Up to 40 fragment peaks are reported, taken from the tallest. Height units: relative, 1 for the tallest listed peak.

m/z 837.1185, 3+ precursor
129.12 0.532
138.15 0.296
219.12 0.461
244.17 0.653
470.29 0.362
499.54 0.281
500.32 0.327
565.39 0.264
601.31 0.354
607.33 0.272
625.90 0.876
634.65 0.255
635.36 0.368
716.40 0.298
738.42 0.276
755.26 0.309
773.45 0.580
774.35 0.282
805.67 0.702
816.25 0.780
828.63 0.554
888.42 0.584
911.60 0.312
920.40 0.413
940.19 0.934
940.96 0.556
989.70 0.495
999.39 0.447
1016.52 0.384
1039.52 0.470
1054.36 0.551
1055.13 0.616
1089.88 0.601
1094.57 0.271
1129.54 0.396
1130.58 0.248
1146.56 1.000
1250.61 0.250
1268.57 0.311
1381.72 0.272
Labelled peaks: 805.67 y15²⁺ | 911.60 y17²⁺ | 940.19 y18²⁺ | 989.70 y19²⁺ | 1089.88 y21²⁺ | 1146.56 y22²⁺ | 219.12 b2 | 635.36 y6-H2O | 716.40 b21-H2O³⁺ or b21-NH3³⁺ | 1054.36 y20²⁺ or b20²⁺
Top candidate: AM(ox)LAEVGLVGKAPGRYNLHLGGNR
Certainty: 90%
Molecular formula: C109H181N35O31S
Monoisotopic mass: 2508.3383 Da
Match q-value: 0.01
Observed mass: 2508.334 Da
Order taken from the database: A1-M2, A4-E5, L8-V9, G10-R24

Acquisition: Enzymatic digestion was performed using trypsin. Instrument: Orbitrap Fusion (fragmentation by HCD). MS2 resolution: low (0.5 m/z tolerance).